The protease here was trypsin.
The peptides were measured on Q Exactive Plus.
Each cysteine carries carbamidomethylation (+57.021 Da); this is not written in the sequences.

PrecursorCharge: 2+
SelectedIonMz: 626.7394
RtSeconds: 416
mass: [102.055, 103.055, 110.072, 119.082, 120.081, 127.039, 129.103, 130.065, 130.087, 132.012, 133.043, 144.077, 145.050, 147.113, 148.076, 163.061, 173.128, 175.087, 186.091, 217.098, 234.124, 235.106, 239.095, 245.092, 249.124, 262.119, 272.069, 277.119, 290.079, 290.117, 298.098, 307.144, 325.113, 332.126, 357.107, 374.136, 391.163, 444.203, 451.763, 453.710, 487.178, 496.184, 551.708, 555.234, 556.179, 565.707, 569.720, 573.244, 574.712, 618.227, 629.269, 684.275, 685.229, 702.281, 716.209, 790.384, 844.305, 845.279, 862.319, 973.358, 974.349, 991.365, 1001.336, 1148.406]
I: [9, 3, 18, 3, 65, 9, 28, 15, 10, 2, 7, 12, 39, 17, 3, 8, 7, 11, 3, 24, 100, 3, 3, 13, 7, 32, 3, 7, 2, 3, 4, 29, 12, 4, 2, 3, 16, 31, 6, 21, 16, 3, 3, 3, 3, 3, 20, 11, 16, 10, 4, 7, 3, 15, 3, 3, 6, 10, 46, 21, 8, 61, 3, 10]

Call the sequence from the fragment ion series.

From precursor m/z 626.7394 and charge 2+, the neutral mass comes to 1251.464 Da.

y ions in order from the C-terminus, measured from water plus a proton (19.018):
y1 147.113: +128.095 = K
y2 307.144: +160.031 = C(+57.02)
y3 444.203: +137.059 = H
y4 573.244: +129.041 = E
y5 702.281: +129.037 = E
y6 862.319: +160.038 = C(+57.02)
y7 991.365: +129.046 = E
What is left from the last y ion to MH+: 261.11 = a gap that fits F + N (order open)

b series from the N-terminal end, starting value H+ (1.007):
b2 262.119: +261.112 = a gap that fits F + N (order open)
b3 391.163: +129.044 = E

Combined: [261.112 Da]ECEEHCK. These steps give only the mass of each gap.

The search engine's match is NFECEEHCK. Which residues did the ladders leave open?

- NF: calculated 261.111, observed 261.112
Peptide mass: 1251.465 Da (calculated).

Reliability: almost certain
Matched peaks: 102.055 immonium E, 110.072 immonium H, 120.081 immonium F, 129.103 y1-H2O, 130.087 y1-NH3, 133.043 immonium C(cam), 147.113 y1, 234.124 a2, 245.092 b2-NH3, 249.124 FE-CO internal, 262.119 b2, 272.069 EC-H2O internal, 277.119 FE internal, 290.079 EC internal, 290.117 y2-NH3, 298.098 HC internal, 307.144 y2, 374.136 b3-NH3, 391.163 b3, 444.203 y3, 487.178 y7-H2O^2, 496.184 y7^2, 555.234 y4-H2O, 556.179 CEEH internal, 569.720 y8^2, 573.244 y4, 618.227 precursor-NH3^2, 684.275 y5-H2O, 702.281 y5, 844.305 y6-H2O, 862.319 y6, 973.358 y7-H2O, 991.365 y7